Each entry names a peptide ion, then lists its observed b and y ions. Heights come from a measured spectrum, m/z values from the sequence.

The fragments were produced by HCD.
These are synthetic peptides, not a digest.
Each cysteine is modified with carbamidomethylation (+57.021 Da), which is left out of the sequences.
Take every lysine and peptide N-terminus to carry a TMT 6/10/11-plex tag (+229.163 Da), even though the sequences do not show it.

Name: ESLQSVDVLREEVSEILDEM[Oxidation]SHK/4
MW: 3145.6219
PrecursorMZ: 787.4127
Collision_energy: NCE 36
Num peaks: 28
257.1710 21 y2(2+)
300.6870 10 y3(2+)
374.2047 8 y4(2+)
376.2757 44 y1
438.7260 12 y5(2+)
446.2448 5 b2
496.2394 12 y6(2+)
513.3347 25 y2
559.3289 8 b3
600.3667 29 y3
678.8879 4 b10(2+)
687.3875 4 b4
720.3787 10 y16(3+)
747.4021 8 y4
774.4195 4 b5
807.9305 13 b12(2+)
857.4647 17 b13(2+)
900.9807 13 b14(2+)
965.5020 100 b15(2+)
988.5148 25 b7
991.4716 8 y6
1022.0440 45 b16(2+)
1078.5861 20 b17(2+)
1136.0995 50 b18(2+)
1137.5779 4 y17(2+)
1187.1121 4 y18(2+)
1200.6208 14 b19(2+)
1317.6545 4 b21(2+)

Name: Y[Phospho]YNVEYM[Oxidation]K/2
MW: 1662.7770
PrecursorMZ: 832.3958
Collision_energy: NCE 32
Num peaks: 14
376.2757 92 y1
473.1999 100 b1
523.3112 19 y2
636.2632 34 b2
686.3745 33 y3
750.3062 68 b3
815.4171 35 y4
849.3745 63 b4
914.4855 11 y5
978.4171 79 b5
1028.5284 7 y6
1141.4805 26 b6
1191.5917 11 y7
1288.5159 7 b7

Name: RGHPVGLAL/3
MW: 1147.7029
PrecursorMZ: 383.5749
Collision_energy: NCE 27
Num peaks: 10
132.1019 29 y1
203.1390 11 y2
290.6795 3 b3(2+)
339.2059 3 b4(2+)
388.7401 9 b5(2+)
417.2508 73 b6(2+)
473.7928 100 b7(2+)
509.3114 54 b8(2+)
580.3517 4 b3
833.4943 2 b6

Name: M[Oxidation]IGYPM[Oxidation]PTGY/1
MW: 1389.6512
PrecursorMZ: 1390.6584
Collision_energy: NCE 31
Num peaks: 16
182.0812 1 y1
340.1503 3 y3
377.2056 29 b1
437.2031 66 y4
490.2897 16 b2
547.3112 35 b3
584.2385 4 y5
681.2913 46 y6
710.3745 100 b4
807.4272 7 b5
844.3546 5 y7
901.3760 2 y8
954.4626 12 b6
1014.4601 2 y9
1152.5631 2 b8
1209.5846 2 b9

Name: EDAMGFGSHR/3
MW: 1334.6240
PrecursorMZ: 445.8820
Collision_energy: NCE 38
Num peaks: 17
156.5926 3 y2(2+)
175.1190 33 y1
200.1086 3 y3(2+)
228.6193 6 y4(2+)
302.1535 5 y5(2+)
312.1779 8 y2
330.6642 1 y6(2+)
359.2128 9 b1
399.2099 11 y3
456.2314 66 y4
474.2397 100 b2
545.2769 92 b3
603.2997 13 y5
660.3212 41 y6
676.3173 14 b4
733.3388 26 b5
791.3617 2 y7

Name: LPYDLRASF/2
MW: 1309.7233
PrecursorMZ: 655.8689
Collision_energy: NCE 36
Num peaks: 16
166.0863 4 y1
253.1183 4 y2
343.2543 48 b1
440.3070 2 b2
480.2565 2 y4
484.7455 1 y8(2+)
494.2949 7 b6(2+)
529.8134 1 b7(2+)
573.3295 2 b8(2+)
593.3406 100 y5
603.3704 5 b3
708.3675 3 y6
718.3973 63 b4
831.4814 5 b5
871.4308 3 y7
968.4836 57 y8

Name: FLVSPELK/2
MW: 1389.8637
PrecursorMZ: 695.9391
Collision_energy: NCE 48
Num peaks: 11
376.2757 31 y1
377.2386 100 b1
489.3598 23 y2
490.3227 55 b2
589.3911 20 b3
618.4024 4 y3
676.4232 9 b4
715.4551 21 y4
802.4872 10 y5
901.5556 2 y6
902.5185 3 b6

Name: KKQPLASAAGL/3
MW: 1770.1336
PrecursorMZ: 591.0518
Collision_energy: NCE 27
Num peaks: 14
132.1019 30 y1
189.1234 73 y2
260.1605 23 y3
331.1976 7 y4
418.2296 7 y5
472.8466 3 b2(2+)
536.8759 23 b3(2+)
641.9443 17 b5(2+)
677.4629 30 b6(2+)
699.4036 7 y8
720.9789 27 b7(2+)
756.4975 70 b8(2+)
792.0161 100 b9(2+)
820.5267 60 b10(2+)

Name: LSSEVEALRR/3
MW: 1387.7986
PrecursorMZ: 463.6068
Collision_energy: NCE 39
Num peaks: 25
166.1137 2 y2(2+)
175.1190 67 y1
222.6557 3 y3(2+)
258.1743 54 y4(2+)
322.6956 9 y5(2+)
331.2201 3 y2
343.2543 15 b1
372.2298 47 y6(2+)
430.2863 18 b2
436.7511 3 y7(2+)
444.3041 5 y3
480.2671 4 y8(2+)
515.3412 11 y4
517.3184 37 b3
523.7831 21 y9(2+)
607.8508 14 b9(2+)
644.3839 10 y5
646.3609 100 b4
743.4523 4 y6
745.4293 17 b5
874.4719 11 b6
945.5090 5 b7
959.5269 1 y8
1046.5588 3 y9
1058.5931 3 b8

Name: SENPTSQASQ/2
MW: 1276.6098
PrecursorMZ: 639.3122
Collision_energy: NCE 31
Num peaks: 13
147.0764 74 y1
234.1084 91 y2
305.1456 15 y3
317.2022 4 b1
446.2448 14 b2
560.2878 80 b3
657.3405 6 b4
718.3366 6 y7
758.3882 62 b5
845.4202 45 b6
973.4788 60 b7
1044.5159 100 b8
1131.5480 36 b9

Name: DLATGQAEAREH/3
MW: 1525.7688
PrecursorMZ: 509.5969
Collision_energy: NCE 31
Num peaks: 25
156.0768 52 y1
256.6324 10 y4(2+)
285.1194 4 y2
321.1537 11 y5(2+)
345.1971 18 b1
356.6723 37 y6(2+)
420.7016 7 y7(2+)
441.2205 13 y3
449.2123 22 y8(2+)
458.2812 33 b2
499.7361 11 y9(2+)
512.2576 55 y4
529.3184 100 b3
621.8356 10 b10(2+)
630.3660 66 b4
641.3002 73 y5
686.3569 34 b11(2+)
687.3875 49 b5
712.3373 83 y6
815.4460 27 b6
840.3959 9 y7
886.4832 5 b7
897.4173 11 y8
998.4650 2 y9
1015.5258 2 b8

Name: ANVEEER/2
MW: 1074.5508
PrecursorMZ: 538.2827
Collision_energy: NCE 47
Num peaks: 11
175.1190 100 y1
301.2073 26 b1
304.1616 59 y2
415.2502 76 b2
433.2041 18 y3
514.3187 38 b3
562.2467 7 y4
643.3613 36 b4
661.3151 6 y5
772.4039 11 b5
775.3581 10 y6

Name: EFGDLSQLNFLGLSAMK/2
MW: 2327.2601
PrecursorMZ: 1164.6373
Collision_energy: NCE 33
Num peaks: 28
359.2128 35 b1
376.2757 52 y1
506.2812 17 b2
507.3162 32 y2
563.3027 8 b3
578.3533 30 y3
665.3854 54 y4
678.3297 100 b4
778.4694 15 y5
791.4137 33 b5
835.4909 74 y6
878.4457 26 b6
948.5750 33 y7
985.5345 3 y16(2+)
1006.5043 37 b7
1095.6433 29 y8
1119.5884 31 b8
1209.6863 34 y9
1233.6312 28 b9
1322.7704 22 y10
1380.6997 23 b10
1450.8290 9 y11
1493.7838 18 b11
1537.8610 11 y12
1550.8052 7 b12
1650.9451 14 y13
1663.8893 7 b13
1750.9213 2 b14

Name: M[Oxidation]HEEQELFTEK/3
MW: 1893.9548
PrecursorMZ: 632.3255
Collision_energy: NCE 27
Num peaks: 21
303.6866 2 y3(2+)
322.1572 1 b3(2+)
376.2757 13 y1
377.2209 3 y4(2+)
386.6785 6 b4(2+)
450.7078 20 b5(2+)
505.3183 21 y2
514.2645 3 b2
515.2291 100 b6(2+)
571.7711 57 b7(2+)
606.3660 46 y3
643.3071 3 b3
645.3053 8 b8(2+)
695.8292 3 b9(2+)
753.4344 39 y4
772.3497 5 b4
866.5185 9 y5
900.4083 2 b5
995.5611 3 y6
1029.4509 4 b6
1142.5349 2 b7